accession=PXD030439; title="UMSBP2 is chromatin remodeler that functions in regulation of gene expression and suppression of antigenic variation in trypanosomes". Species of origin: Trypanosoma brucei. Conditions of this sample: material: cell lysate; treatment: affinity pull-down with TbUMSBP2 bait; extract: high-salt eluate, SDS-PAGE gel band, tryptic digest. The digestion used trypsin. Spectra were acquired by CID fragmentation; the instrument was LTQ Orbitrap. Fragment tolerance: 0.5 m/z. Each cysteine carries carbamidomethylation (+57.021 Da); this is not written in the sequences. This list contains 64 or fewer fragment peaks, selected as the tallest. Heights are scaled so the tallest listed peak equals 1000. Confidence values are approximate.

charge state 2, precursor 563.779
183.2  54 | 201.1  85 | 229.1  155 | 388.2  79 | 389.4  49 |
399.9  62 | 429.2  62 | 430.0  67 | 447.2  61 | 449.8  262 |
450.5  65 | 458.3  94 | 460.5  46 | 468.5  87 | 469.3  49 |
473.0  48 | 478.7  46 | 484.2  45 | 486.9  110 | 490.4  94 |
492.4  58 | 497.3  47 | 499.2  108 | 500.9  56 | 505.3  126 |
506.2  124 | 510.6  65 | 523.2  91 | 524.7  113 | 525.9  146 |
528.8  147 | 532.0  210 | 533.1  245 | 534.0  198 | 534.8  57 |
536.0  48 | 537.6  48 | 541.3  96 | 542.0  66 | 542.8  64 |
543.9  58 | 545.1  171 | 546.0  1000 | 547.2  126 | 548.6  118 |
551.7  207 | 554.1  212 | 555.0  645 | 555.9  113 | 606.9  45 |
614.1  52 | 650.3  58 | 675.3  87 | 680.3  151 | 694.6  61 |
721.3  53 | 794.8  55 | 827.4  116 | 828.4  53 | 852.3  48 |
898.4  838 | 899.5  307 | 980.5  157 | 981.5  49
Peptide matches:
#1 VEAM[+15.9949]EYIQK	high
Elemental formula: C49H79N11O17S
Cleavages seen: 6 of 8
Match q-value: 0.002
Organism: Trypanosoma brucei
Matched peaks:
201.1: a2
229.1: b2
388.2: y3
429.2: b4-H2O
447.2: b4
449.8: y7²⁺
505.3: y8-H2O²⁺
555.0: parent-H2O²⁺
680.3: y5
721.3: b6-H2O
827.4: y6
828.4: y6 iso1
852.3: b7
898.4: y7
899.5: y7 iso1
980.5: b8
981.5: b8 iso1